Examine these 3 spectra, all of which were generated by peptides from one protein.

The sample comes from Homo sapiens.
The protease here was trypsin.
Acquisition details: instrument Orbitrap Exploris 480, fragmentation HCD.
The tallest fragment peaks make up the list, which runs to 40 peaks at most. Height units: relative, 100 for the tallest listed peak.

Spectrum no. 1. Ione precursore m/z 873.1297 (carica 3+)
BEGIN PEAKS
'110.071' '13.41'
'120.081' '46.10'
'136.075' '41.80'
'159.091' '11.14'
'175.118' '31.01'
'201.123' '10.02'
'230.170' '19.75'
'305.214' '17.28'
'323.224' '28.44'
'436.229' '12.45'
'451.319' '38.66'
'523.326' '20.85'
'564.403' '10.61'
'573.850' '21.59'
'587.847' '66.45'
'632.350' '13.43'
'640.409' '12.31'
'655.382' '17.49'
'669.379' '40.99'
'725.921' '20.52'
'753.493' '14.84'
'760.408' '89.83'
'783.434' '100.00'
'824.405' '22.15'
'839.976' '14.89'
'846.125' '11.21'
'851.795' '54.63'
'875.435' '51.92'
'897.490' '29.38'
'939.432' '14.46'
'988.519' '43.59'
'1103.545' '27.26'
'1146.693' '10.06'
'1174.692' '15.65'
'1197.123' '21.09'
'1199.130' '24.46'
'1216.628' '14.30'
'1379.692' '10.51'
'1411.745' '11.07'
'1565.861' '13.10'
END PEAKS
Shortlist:
#1 (+304.21)-RPVLFQEYLDIDQM(+15.99)IFNR, 99%
Peak annotations:
175.118: y1
436.229: y3
824.405: y6
939.432: y7
523.326: b6++
1174.692: b7
587.847: b7++
669.379: b8++
725.921: b9++
1565.861: b10
783.434: b10++
839.976: b11++
897.490: b12++
632.350: y5-CH4SO
760.408: y6-CH4SO
875.435: y7-CH4SO
988.519: y8-CH4SO
1103.545: y9-CH4SO
1216.628: y10-CH4SO
1379.692: y11-CH4SO
640.409: b3-NH3
753.493: b4-NH3
1146.693: a7
851.795: precursor-CH4SO+++
120.081: immonium F
136.075: immonium Y
305.214: cleaved tag

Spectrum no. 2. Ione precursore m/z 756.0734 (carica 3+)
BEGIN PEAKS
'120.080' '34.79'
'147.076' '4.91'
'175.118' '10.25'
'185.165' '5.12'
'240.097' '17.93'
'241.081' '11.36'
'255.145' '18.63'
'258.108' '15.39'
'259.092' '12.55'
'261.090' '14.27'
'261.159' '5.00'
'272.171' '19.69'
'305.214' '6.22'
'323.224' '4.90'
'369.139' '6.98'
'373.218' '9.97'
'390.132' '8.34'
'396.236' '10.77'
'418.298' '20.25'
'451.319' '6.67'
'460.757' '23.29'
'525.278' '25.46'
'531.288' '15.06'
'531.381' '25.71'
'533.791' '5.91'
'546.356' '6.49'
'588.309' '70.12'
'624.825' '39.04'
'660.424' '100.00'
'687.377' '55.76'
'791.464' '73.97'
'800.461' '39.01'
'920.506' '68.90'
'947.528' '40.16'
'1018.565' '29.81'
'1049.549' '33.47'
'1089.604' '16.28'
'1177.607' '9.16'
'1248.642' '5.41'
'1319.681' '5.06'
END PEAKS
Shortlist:
#1 (+304.21)-LLEMEEQAAFLVGSATPR, 99%
Peak annotations:
175.118: y1
272.171: y2
373.218: y3
531.288: y5
588.309: y6
687.377: y7
800.461: y8
947.528: y9
1018.565: y10
1089.604: y11
418.298: b1
531.381: b2
660.424: b3
791.464: b4
920.506: b5
1049.549: b6
1177.607: b7
1248.642: b8
1319.681: b9
255.145: y2-NH3
240.097: internal-EQ-H2O
241.081: internal-EE-H2O
258.108: internal-EQ
259.092: internal-EE
261.090: internal-EM
261.159: internal-FL
390.132: internal-EME
120.080: immonium F
305.214: cleaved tag

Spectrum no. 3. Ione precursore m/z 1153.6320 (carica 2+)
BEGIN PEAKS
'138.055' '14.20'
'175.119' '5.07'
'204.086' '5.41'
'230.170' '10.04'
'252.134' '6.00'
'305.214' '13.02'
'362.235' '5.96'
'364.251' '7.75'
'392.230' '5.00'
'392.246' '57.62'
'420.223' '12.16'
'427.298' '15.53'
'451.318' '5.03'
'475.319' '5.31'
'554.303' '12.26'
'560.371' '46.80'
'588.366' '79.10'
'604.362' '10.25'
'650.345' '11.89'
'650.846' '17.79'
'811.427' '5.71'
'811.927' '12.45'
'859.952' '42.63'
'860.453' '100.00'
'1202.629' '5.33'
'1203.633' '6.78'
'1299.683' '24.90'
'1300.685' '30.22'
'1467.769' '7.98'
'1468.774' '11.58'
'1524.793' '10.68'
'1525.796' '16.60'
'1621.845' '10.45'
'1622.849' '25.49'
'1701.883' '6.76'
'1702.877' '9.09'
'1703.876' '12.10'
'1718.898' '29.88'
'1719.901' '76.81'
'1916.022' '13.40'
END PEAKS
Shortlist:
#1 (+304.21)-SPVPPGPAPPLQFYPQGPR, 99%
Peak annotations:
175.119: y1
554.303: y5
1202.629: y10
1299.683: y11
650.345: y11++
1467.769: y13
1524.793: y14
1621.845: y15
811.427: y15++
1718.898: y16
859.952: y16++
392.246: b1
588.366: b3
1701.883: y16-NH3
364.251: a1
560.371: a3
252.134: internal-PPG
420.223: internal-PPGPA
305.214: cleaved tag
650.846: y11++ 13C
1203.633: y10 13C
1300.685: y11 13C
1468.774: y13 13C
1525.796: y14 13C
1702.877: y16-NH3 13C
1703.876: y16-NH3 13C2

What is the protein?
Amine oxidase [copper-containing] 3 (AOC3, Q16853).

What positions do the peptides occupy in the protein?
RPVLFQEYLDIDQMIFNR (169-186), SPVPPGPAPPLQFYPQGPR (304-322), LLEMEEQAAFLVGSATPR (568-585).

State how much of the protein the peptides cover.
Of 763 residues, they cover 55 (7%).